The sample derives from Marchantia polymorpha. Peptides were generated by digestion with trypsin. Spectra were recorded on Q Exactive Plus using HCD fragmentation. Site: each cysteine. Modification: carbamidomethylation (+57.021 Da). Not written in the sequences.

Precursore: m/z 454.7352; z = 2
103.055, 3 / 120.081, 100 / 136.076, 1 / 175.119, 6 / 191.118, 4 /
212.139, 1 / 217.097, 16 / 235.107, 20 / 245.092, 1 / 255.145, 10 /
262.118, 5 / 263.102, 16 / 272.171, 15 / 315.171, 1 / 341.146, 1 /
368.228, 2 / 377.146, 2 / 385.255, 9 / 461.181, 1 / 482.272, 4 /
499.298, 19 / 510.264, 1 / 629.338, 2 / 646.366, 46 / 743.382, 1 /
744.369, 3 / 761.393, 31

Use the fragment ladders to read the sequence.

The precursor's neutral mass is 907.456 Da, given m/z 454.7352 and charge 2+.

y-ion ladder, read starting at the C-terminus, from H2O plus a proton (19.018):
y1 175.119: +156.101 = R
y2 272.171: +97.052 = P
y3 385.255: +113.084 = L/I
y4 499.298: +114.043 = N
y5 646.366: +147.068 = F
y6 761.393: +115.027 = D
From the final y ion to the full peptide (MH+): 147.07 = F

The spectrum matches FDFNLPR, whose calculated mass is 907.455 Da. The ladders do not distinguish L from I.

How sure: 99%
Explained peaks:
175.119,y_1 +R
272.171,y_2 +P
385.255,y_3 +L
499.298,y_4 +N
646.366,y_5 +F
761.393,y_6 +D
263.102,b_2 +FD
255.145,y_2-NH3
368.228,y_3-NH3
482.272,y_4-NH3
629.338,y_5-NH3
315.171,y_5-NH3^2
743.382,y_6-H2O
744.369,y_6-NH3
245.092,b_2-H2O
235.107,a_2
262.118,internal FN
377.146,internal DFN
120.081,Imm-F